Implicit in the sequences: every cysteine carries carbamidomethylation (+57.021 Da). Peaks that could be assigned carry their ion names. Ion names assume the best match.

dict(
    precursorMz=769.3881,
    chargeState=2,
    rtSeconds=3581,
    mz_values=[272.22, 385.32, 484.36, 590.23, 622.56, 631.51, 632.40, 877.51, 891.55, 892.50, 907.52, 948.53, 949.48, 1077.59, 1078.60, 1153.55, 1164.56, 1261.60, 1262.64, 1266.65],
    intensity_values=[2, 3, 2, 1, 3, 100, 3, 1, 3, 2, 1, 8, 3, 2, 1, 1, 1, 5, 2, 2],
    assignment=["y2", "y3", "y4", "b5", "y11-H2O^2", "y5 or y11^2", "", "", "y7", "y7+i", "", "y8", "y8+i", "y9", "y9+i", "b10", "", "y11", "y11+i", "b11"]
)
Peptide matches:
1) FEPSEGPYFVLPR	0.99
Mods: none | Elemental formula: C74H104N16O20 | Theoretical neutral mass: 1536.7613 Da | Explained intensity: 95% | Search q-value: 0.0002 | Source protein: Cytoskeleton-associated protein CAP5.5 (TCDM_05540, V5DES7)

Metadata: Sample origin: Trypanosoma cruzi Dm28c. Conditions of this sample: strain: Dm28c; genotype: wild type. The protein sample was treated with trypsin for digestion. Which instrument? LTQ Orbitrap XL ETD. Fragments were measured at unit resolution, so match them within 0.5 m/z.